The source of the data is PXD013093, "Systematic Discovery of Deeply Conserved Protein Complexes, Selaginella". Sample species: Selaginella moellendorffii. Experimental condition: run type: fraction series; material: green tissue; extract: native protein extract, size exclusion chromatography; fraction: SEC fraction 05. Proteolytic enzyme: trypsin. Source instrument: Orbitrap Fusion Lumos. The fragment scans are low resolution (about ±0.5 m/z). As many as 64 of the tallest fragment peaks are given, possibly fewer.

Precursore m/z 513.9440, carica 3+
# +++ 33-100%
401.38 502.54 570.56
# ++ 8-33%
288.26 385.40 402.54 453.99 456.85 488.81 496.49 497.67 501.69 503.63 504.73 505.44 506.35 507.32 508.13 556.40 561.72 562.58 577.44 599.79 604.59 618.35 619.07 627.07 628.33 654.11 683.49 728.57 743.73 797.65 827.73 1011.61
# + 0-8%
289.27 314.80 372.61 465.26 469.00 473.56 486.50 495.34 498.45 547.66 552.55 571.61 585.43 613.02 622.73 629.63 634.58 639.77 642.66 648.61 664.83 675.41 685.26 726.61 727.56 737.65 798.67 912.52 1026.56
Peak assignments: y2 = 288.26, y3 = 401.38, y5 = 628.33, y5^2+ = 314.80, y7^2+ = 453.99, b5 = 577.44, b8 = 912.52, b8^2+ = 456.85, b9 = 1026.56, b10^2+ = 570.56, b11^2+ = 627.07, b12^2+ = 683.49, y4-18 = 496.49, prec-18^3+ = 508.13, y3 isotope = 402.54
Proposed sequence: KLDGYGYDNLILR - firm
Modifications: none
Mass error: +0.6 ppm
Species: Selaginella moellendorffii
Observed mass: 1538.810 Da